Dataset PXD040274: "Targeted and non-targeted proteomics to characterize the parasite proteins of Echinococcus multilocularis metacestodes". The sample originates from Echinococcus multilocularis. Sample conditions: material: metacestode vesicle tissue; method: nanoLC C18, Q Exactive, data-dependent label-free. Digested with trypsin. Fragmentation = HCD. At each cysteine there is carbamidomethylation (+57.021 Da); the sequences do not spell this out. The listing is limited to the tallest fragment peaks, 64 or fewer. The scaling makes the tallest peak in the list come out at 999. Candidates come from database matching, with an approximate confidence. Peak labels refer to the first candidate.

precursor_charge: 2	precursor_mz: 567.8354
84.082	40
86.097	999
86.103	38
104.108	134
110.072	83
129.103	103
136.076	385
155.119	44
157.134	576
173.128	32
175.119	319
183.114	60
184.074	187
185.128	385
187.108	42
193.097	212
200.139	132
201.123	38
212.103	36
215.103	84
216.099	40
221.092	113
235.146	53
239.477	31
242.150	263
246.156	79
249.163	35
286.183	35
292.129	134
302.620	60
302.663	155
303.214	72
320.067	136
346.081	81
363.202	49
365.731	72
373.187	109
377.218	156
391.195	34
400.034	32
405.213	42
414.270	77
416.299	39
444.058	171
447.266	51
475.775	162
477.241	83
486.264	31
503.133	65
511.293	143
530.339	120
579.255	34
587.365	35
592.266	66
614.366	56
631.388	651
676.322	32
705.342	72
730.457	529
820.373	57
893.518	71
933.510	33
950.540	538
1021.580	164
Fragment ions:
* 175.119 = y1 +R
* 303.214 = y2 +K
* 416.299 = y3 +L
* 530.339 = y4 +N
* 631.388 = y5 +T
* 730.457 = y6 +V
* 365.731 = y6++
* 893.518 = y7 +Y
* 447.266 = y7++
* 950.540 = y8 +G
* 475.775 = y8++
* 1021.580 = y9 +A
* 511.293 = y9++
* 185.128 = b2 +LA
* 242.150 = b3 +G
* 405.213 = b4 +Y
* 614.366 = y5-NH3
* 933.510 = y8-NH3
* 157.134 = a2
* 377.218 = a4
* 173.128 = int VT-CO
* 183.114 = int VT-H2O
* 193.097 = int GY-CO
* 201.123 = int VT
* 216.099 = int TN
* 221.092 = int GY
* 292.129 = int AGY
* 391.195 = int AGYV
* 84.082 = immonium K-NH3
* 86.097 = immonium L/I
* 136.076 = immonium Y
Proposed peptide: LAGYVTNLKR
P(correct): 0.99
Also possible: none close
PTMs: none
Calculated mass: 1133.6557 Da
Protein match: Ferritin (EmuJ_000382200, A0A068Y3H6)
Position in protein: 144-153
Species: Echinococcus multilocularis
Neutral mass: 1133.656 Da
Stretches of unproven order: none